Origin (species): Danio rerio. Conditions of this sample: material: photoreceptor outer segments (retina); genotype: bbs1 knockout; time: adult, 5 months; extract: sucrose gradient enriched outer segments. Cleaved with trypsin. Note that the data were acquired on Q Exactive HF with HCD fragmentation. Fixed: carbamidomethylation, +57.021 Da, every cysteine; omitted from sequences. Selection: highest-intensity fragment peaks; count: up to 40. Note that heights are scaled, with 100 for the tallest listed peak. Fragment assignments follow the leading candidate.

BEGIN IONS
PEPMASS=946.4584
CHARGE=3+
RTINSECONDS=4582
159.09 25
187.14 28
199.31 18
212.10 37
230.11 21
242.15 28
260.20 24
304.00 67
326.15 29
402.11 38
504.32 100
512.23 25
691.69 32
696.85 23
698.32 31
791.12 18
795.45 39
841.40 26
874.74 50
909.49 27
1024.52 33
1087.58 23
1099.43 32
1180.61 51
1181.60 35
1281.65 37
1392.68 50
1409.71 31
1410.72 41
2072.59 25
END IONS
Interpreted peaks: 260.20 -> y2+ +IK, 504.32 -> y4+ +PF, 795.45 -> y7+ +PGH, 909.49 -> y8+ +N, 1024.52 -> y9+ +D, 1180.61 -> y11+ +GV, 1281.65 -> y12+ +T, 1409.71 -> y13+ +Q, 1392.68 -> y13-NH3+, 696.85 -> y13-NH3++, 187.14 -> a2+, 212.10 -> internal-PN, 230.11 -> internal-QT, 242.15 -> internal-IQ, 326.15 -> internal-PNN, 512.23 -> internal-PNNW, 159.09 -> immonium W, 1410.72 -> y13+ isotope
Best hit: LTPNNWSVDQCIQTGVDNPGHPFIK (prob. 90%)
Mods: only the fixed ones
Molecular formula: C125H189N35O39S
Precursor mass error: -2.4 ppm
Backbone bonds with an ion: 8 of 24
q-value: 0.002
Protein: Creatine kinase S-type, mitochondrial isoform X2 (ckmt2b, A0AC58JL81)
Position in protein: 75-99
Protein's organism: Danio rerio
Precursor neutral mass: 2836.353 Da
Order not shown by the fragments: L1-I12, G15-V16, P19-H21, P22-F23, I24-K25